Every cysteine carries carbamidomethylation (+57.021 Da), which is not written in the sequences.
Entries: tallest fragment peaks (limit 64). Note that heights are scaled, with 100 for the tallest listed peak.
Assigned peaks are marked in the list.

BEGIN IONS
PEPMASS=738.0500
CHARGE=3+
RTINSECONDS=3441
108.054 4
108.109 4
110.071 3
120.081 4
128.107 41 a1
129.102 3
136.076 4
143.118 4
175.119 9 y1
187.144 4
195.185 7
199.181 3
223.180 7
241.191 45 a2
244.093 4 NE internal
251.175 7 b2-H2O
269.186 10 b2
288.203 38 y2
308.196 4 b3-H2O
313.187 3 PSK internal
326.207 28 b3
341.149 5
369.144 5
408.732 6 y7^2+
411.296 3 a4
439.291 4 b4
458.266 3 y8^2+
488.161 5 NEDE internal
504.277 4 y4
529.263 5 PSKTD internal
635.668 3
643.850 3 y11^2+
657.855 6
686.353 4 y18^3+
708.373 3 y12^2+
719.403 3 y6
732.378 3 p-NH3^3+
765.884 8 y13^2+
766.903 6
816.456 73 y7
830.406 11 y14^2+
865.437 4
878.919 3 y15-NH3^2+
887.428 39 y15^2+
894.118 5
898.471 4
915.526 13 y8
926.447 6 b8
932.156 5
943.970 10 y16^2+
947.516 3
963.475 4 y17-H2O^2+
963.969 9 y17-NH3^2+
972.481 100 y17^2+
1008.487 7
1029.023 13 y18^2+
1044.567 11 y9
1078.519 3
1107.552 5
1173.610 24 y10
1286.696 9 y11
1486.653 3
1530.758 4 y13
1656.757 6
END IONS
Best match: [+42.0106]-ILGLNEDEIEEVPSKTDLR (0.75)
Neutral mass: 2211.128 Da

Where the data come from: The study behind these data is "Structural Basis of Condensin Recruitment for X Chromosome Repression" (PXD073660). The biological material was derived from Caenorhabditis elegans. Sample details: treatment: BS3 cross-linking; dose: 0.5 mM BS3; extract: in-gel trypsin digest of cross-linked bands. Enzyme: trypsin. The data come from Orbitrap Ascend.